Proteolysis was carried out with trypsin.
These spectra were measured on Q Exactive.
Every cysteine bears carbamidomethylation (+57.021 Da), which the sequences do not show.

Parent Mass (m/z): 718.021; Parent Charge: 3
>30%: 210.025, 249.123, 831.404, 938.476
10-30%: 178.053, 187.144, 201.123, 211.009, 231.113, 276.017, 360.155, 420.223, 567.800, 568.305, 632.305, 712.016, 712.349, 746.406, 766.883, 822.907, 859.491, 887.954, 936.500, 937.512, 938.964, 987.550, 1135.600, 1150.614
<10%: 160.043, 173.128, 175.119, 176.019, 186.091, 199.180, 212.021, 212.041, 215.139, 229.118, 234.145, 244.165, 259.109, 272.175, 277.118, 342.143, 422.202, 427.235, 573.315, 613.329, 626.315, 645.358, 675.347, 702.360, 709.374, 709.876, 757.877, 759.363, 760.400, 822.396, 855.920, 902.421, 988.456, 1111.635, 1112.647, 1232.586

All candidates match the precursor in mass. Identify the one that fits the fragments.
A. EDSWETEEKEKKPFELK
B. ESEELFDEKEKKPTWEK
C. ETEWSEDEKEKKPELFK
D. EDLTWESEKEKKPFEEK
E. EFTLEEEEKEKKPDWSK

The peptide is EFTLEEEEKEKKPDWSK (E). A count of matched b and y ions gives 0 for A, 2 for B, 1 for C, 1 for D and 11 for E.

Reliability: very high
Fragment annotation:
234.15  y2
420.22  y3
632.31  y5
760.40  y6
573.32  y9^2+
702.36  y11^2+
766.88  y12^2+
831.40  y13^2+
887.95  y14^2+
938.48  y15^2+
277.12  b2
757.88  y12-H2O^2+
822.40  y13-H2O^2+
259.11  b2-H2O
360.16  b3-H2O
249.12  a2
712.02  precursor-H2O^3+
712.35  precursor-NH3^3+